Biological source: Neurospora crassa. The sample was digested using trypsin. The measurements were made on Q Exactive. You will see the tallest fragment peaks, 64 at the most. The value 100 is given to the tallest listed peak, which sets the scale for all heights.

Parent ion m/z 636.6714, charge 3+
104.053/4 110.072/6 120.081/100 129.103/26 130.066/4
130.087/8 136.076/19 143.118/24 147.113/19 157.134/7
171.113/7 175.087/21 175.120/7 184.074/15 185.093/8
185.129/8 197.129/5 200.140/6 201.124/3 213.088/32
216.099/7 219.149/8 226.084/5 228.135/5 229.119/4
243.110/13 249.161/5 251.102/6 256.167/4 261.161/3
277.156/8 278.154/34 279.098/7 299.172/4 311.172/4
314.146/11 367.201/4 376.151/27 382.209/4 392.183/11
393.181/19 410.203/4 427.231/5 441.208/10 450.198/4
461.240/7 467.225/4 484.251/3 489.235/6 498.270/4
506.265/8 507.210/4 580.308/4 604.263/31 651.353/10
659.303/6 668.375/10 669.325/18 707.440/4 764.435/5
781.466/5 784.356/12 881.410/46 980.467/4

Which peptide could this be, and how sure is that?
GINQALALFVPDYLDMK
Reliability: 0.99

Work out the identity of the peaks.
104.053: imm. M, 120.081: imm. F, 129.103: y1-H2O, 130.087: y1-NH3, 136.076: imm. Y, 143.118: a2, 147.113: y1, 157.134: int(AL-CO), 171.113: b2, 185.093: int(PD-CO), 185.129: int(AL), 197.129: int(VP), 200.140: int(IN-CO), 201.124: int(LD-CO), 213.088: int(PD), 228.135: int(IN), 229.119: int(LD), 243.110: int(NQ), 249.161: int(YL-CO), 251.102: int(DY-CO), 256.167: int(ALA), 261.161: int(LF), 277.156: int(YL), 278.154: y2, 279.098: int(DY), 314.146: int(NQA), 376.151: y3-NH3, 392.183: int(DYL), 393.181: y3, 427.231: int(INQA), 441.208: y7++, 467.225: b5-NH3, 484.251: b5, 489.235: y4-NH3, 506.265: y4, 507.210: int(DYLD), 580.308: b6-NH3, 604.263: int(PDYLD), 651.353: b7-NH3, 668.375: b7, 669.325: y5, 764.435: b8-NH3, 784.356: y6, 881.410: y7